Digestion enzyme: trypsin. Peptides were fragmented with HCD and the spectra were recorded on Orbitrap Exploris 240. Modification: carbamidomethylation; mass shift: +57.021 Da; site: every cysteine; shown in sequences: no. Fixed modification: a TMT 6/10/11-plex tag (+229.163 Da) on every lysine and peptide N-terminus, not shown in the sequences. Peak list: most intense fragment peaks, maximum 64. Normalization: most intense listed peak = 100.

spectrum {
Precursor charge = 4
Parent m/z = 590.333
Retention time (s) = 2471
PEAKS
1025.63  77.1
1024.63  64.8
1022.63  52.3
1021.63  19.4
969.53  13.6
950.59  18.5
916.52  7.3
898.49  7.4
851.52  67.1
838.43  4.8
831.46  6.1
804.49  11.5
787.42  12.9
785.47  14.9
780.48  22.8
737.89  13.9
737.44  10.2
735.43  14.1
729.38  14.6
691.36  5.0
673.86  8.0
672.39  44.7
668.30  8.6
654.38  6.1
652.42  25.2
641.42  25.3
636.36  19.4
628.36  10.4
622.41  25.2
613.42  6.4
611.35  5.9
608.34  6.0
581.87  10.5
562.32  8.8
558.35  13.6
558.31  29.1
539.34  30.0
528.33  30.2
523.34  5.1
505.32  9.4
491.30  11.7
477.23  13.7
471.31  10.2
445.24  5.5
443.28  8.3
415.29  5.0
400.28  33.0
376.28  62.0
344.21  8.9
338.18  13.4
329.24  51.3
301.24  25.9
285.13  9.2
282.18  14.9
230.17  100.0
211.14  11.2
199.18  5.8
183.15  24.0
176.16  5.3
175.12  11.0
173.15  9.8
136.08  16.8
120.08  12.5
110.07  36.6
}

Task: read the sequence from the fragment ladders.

Neutral mass 2357.303 Da (precursor m/z 590.333, 4+).

y series, C-terminal end first, starting from the mass of water plus a proton (19.018):
y1 376.28: +357.26 = K(+229.16)
y2 491.30: +115.02 = D
y3 628.36: +137.06 = H
What is left from the last y ion to MH+: 1729.95 = residues left unassigned

b series, reading in from the N-terminus, initial value a proton (1.007):
b1 329.24: +328.23 = V with the terminal +229.16
b2 400.28: +71.04 = A
b3 471.31: +71.03 = A
b4 558.35: +87.04 = S
b5 672.39: +114.04 = N
b6 785.47: +113.08 = L/I

Across the two ladders, b 785.47 to the complement of y 628.36: 945.49 = residues left unassigned

Combined: VAASNL<gap 945.49>HDK. These steps give only the mass of each gap. Any L could be I.

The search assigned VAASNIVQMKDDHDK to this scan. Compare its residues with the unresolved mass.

945.49: VQMK[TMT6plex]DD, 945.479 by calculation
The peptide's calculated mass is 2357.298 Da.

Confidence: high, 99%
Identified fragments: cleaved tag at 230.17 | y1 at 376.28 | b1 at 329.24 | b5 at 672.39 | imm H at 110.07 | b2 at 400.28 | a1 at 301.24 | b6 at 785.47 | y8-NH3²⁺ at 729.38 | y8²⁺ at 737.89 | b4 at 558.35 | y9²⁺ at 787.42 | y2 at 491.30 | y3 at 628.36 | b3 at 471.31 | y7²⁺ at 673.86 | b5-H2O at 654.38 | y6²⁺ at 608.34